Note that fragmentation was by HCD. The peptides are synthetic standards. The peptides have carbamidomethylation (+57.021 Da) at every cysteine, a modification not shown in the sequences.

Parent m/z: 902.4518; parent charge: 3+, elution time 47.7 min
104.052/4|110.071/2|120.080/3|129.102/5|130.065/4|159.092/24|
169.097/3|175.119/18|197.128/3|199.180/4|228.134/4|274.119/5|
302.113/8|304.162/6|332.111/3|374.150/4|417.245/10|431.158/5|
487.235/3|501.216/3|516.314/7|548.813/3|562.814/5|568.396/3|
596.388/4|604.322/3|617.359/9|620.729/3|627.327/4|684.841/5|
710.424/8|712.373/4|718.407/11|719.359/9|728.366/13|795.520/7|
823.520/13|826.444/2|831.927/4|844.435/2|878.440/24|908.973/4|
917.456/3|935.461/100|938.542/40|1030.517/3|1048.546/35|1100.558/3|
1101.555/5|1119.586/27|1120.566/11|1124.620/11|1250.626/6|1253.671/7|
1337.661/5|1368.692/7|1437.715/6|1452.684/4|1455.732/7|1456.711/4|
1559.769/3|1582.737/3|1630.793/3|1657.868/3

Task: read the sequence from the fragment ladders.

The precursor has m/z 902.4518 and charge 3+, which gives a neutral mass of 2704.334 Da.

y series, C-terminal residue first, counted from water plus a proton (19.018):
y1 175.119: +156.101 = R
y2 304.162: +129.043 = E
y3 417.245: +113.083 = L/I
y4 516.314: +99.069 = V
y5 617.359: +101.045 = T
y6 718.407: +101.048 = T
y7 878.440: +160.033 = C(+57.02)
y8 935.461: +57.021 = G
y9 1048.546: +113.085 = L/I
y10 1119.586: +71.040 = A
y11 1250.626: +131.040 = M
y12 1337.661: +87.035 = S
y13 1452.684: +115.023 = D
Remainder from the last y ion to MH+: 1252.66 = an open gap

Starting from a proton (1.007), the b series reads from the N-terminus:
b ion 596.388: +595.381 = an open gap
b ion 823.520: +227.132 = possibly A + R, or L/I + N, or Q + V
b ion 938.542: +115.022 = D
b ion 1124.620: +186.078 = W
b ion 1253.671: +129.051 = E
b ion 1368.692: +115.021 = D
b ion 1455.732: +87.040 = S

These steps get as far as <gap 595.381><gap 227.132>DWEDSMALGCTTVLER, leaving the gaps open. Read L as L or I.

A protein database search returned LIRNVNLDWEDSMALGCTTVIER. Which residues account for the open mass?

595.381 Da is LIRNV, whose residues add up to 595.381.
227.132 Da is NL, whose residues add up to 227.127.
Its calculated mass is 2704.331 Da, and the precursor gives 2704.334.

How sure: almost certain
Identified fragments: 175.119 y(1); 304.162 y(2); 417.245 y(3); 516.314 y(4); 617.359 y(5); 718.407 y(6); 878.440 y(7); 935.461 y(8); 1048.546 y(9); 1119.586 y(10); 1250.626 y(11); 1337.661 y(12); 1452.684 y(13); 596.388 b(5); 823.520 b(7); 938.542 b(8); 1124.620 b(9); 562.814 b(9)^2; 1253.671 b(10); 1368.692 b(11); 1455.732 b(12); 728.366 b(12)^2; 917.456 y(8)-18; 1437.715 b(12)-18; 719.359 b(12)-18^2; 199.180 a(2); 568.396 a(5); 795.520 a(7); 228.134 int(NL); 274.119 int(DW-28); 302.113 int(DW); 332.111 int(EDS); 431.158 int(DWE); 104.052 imm. M; 159.092 imm. W